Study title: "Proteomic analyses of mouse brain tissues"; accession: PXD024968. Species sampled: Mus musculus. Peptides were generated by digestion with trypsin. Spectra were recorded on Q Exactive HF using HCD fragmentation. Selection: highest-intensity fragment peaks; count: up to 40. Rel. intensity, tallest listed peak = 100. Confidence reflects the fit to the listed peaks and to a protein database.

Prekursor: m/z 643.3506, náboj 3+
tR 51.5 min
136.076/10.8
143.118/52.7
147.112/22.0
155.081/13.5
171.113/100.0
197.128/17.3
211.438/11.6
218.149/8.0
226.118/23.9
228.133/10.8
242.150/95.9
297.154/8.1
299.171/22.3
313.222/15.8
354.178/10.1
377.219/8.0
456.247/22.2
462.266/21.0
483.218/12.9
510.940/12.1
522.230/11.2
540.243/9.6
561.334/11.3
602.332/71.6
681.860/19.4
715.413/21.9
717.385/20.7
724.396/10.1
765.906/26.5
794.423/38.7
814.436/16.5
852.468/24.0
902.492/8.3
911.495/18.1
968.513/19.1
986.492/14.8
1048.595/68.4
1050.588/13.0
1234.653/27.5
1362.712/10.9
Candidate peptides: {"VAAVGPAGAGEPVHLPQMVK": "very strong, 99%"}
Formula: C86H142N24O24S
Theoretical neutral mass: 1927.0350 Da
Explained intensity: 76%
Cleavages seen: 13 of 19
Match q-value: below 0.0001
Source protein: Obscurin (Obscn, A2AAJ9)
Protein's organism: Mus musculus
Neutral mass: 1927.030 Da
Order not shown by the fragments: V1-A2, G8-A9, G10-E11, P12-V13, P16-Q17, M18-V19
Ion assignments:
  171.11 b2
  242.15 b3
  602.33 y5
  1048.60 y9
  143.12 a2
  794.42 y16++
  1234.65 y11
  765.91 y15++
  852.47 y7
  226.12 int PQ
  299.17 int AAVG
  147.11 y1
  715.41 y6
  717.39 y14++
  681.86 y13++
  197.13 int PV
  155.08 int GP
  483.22 int PAGAGE
  1362.71 y13
  228.13 int AVG
  354.18 int PAGAG
  297.15 int PAGA
  377.22 y3